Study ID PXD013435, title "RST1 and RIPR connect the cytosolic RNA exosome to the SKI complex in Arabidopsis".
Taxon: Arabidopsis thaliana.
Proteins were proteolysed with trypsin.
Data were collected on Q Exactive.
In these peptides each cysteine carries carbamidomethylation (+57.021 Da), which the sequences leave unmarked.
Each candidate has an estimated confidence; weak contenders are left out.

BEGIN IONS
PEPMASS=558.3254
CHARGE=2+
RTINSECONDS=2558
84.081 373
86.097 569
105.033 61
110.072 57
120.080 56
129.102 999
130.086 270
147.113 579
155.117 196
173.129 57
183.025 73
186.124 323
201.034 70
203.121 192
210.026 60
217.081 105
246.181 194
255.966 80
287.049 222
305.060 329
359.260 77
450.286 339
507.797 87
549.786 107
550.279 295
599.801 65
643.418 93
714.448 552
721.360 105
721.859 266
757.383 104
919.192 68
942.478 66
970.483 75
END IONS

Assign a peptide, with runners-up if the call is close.
TDGKAAVNLVK, probability 0.99

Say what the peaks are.
imm K-NH3 84.08
imm L/I 86.10
y1-H2O 129.10
y1-NH3 130.09
y1 147.11
internal GK 186.12
b2 217.08
y2 246.18
y3 359.26
y9 2+ 450.29
y10 2+ 507.80
y6 643.42
y7 714.45
b8 757.38

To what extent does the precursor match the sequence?
Computed m/z 558.3246, giving +1.5 ppm error.

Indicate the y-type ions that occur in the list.
y1, y2, y3, y6, y7, y9 and y10.

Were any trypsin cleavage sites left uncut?
1 in total, after K4.